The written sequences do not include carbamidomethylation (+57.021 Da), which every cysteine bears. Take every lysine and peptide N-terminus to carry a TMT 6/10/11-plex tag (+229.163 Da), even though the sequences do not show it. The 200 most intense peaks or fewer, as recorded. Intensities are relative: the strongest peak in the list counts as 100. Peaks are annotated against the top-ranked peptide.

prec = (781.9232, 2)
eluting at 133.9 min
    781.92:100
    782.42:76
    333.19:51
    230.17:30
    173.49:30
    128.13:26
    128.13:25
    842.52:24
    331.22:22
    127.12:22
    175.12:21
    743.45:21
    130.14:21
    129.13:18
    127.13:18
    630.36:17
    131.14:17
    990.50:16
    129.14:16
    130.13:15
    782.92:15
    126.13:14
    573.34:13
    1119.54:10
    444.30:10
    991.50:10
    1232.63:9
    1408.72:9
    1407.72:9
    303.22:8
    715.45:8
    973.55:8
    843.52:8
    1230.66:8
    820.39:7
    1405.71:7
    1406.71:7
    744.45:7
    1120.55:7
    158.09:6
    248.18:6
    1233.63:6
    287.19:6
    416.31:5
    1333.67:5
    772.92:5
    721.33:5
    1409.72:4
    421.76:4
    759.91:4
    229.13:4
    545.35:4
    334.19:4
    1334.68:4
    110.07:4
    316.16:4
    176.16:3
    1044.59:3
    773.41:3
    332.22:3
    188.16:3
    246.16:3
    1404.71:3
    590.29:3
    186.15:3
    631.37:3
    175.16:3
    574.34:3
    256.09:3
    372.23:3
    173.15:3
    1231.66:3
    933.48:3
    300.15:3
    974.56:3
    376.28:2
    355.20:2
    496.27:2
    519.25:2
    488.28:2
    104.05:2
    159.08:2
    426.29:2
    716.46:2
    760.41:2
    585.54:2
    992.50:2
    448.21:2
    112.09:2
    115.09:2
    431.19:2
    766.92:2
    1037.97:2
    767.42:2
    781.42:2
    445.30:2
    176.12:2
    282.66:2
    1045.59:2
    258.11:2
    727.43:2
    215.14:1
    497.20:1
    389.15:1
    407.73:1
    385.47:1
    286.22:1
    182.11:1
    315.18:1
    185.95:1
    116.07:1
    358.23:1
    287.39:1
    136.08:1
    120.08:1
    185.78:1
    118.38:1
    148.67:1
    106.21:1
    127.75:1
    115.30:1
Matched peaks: y1 = 175.12 | y2 = 246.16 | y3 = 333.19 | y4 = 448.21 | y5 = 519.25 | y6 = 590.29 | y7 = 721.33 | y8 = 820.39 | y9 = 933.48 | y10 = 990.50 | y11 = 1119.54 | y12 = 1232.63 | b1 = 331.22 | b2 = 444.30 | b3 = 573.34 | b4 = 630.36 | b5 = 743.45 | b6 = 842.52 | b7 = 973.55 | b8 = 1044.59 | b10 = 1230.66 | y1-17 = 158.09 | y2-17 = 229.13 | y3-18 = 315.18 | y3-17 = 316.16 | y4-17 = 431.19 | b2-18 = 426.29 | a1 = 303.22 | a2 = 416.31 | a3 = 545.35 | a5 = 715.45 | precursor-18(2+) = 772.92 | precursor(2+) = 781.92 | int SA = 159.08 | int AAD = 258.11 | int IEG = 300.15 | int MAAD = 389.15 | M immonium = 104.05 | R-17 immonium = 112.09 | intact tag = 230.17 | reporter = 126.13 | reporter = 127.12 | reporter = 127.13 | reporter = 128.13 | reporter = 128.13 | reporter = 129.13 | reporter = 129.14 | reporter = 130.13 | reporter = 130.14 | reporter = 131.14 | y1 M+1 = 176.12 | b1 M+1 = 332.22 | y3 M+1 = 334.19 | b2 M+1 = 445.30 | b3 M+1 = 574.34 | b4 M+1 = 631.37 | a5 M+1 = 716.46 | b5 M+1 = 744.45 | precursor(2+) M+1 = 782.42 | precursor(2+) M+2 = 782.92 | b6 M+1 = 843.52 | b7 M+1 = 974.56 | y10 M+1 = 991.50 | y10 M+2 = 992.50 | y11 M+1 = 1120.55 | b10 M+1 = 1231.66 | y12 M+1 = 1233.63
What it could be: {"TIEGIVMAADSAR": 0.99}
Calculated mass: 1561.8337 Da
Mass error: -1.2 ppm
Backbone bonds with an ion: 12 of 12
Source protein: Sarcalumenin (SRL, F1RK48)
Position in protein: 476-488
Organism: Sus scrofa
Precursor neutral mass: 1561.832 Da
Order not shown by the fragments: none

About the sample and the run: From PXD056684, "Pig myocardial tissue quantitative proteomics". Sample: Sus scrofa domesticus. Recorded for this sample: strain: Large White; material: myocardial tissue. Protein cleavage by trypsin. MS/MS on Orbitrap Fusion, fragmentation by HCD.